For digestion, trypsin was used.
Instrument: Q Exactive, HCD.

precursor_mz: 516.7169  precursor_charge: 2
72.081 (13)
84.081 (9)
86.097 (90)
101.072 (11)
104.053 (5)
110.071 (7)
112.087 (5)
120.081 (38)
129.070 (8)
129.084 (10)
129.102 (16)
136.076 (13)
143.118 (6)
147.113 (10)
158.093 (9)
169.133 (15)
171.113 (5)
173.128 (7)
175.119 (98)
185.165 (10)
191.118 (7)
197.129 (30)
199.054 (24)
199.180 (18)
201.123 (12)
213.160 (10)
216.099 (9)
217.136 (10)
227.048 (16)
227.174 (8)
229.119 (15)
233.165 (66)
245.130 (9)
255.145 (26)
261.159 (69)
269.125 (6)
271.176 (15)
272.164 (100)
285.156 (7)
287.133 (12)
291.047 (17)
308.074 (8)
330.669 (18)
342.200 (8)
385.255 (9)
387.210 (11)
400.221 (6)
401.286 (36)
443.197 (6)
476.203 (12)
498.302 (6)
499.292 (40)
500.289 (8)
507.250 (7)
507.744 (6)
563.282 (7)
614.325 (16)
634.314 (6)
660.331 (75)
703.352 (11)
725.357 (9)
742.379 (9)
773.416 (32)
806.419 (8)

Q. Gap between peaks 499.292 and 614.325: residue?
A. They sit 115.033 apart, and that matches aspartate (D) (residue mass 115.027).

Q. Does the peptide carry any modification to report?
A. Yes. The peptide carries the following: cyclised carbamidomethylation on C1 and oxidation on M2.

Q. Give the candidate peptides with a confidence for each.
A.
* C(pyrocam)M(ox)QDNLPR	90%

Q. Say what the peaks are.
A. {"y1": 175.119, "y3": 385.255, "y4": 499.292, "y5": 614.325, "y6": 742.379, "b2": 291.047, "y1-17": 158.093, "y2-17": 255.145, "y6-17": 725.357, "b2-64": 227.048, "L/I immonium": 86.097, "Q immonium": 101.072, "M immonium": 104.053, "R-17 immonium": 112.087}

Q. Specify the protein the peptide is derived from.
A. Uncharacterized protein (PSYICH_LOCUS1980, A0A9P0G516), residues 123 to 130.

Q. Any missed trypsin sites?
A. No missed sites.

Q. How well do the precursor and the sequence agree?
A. The calculated m/z equals 516.7155; accordingly, the error equals +2.7 ppm.

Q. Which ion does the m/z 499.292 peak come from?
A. The ion y4 accounts for m/z 499.292: the last 4 residues (NLPR), charge 1+.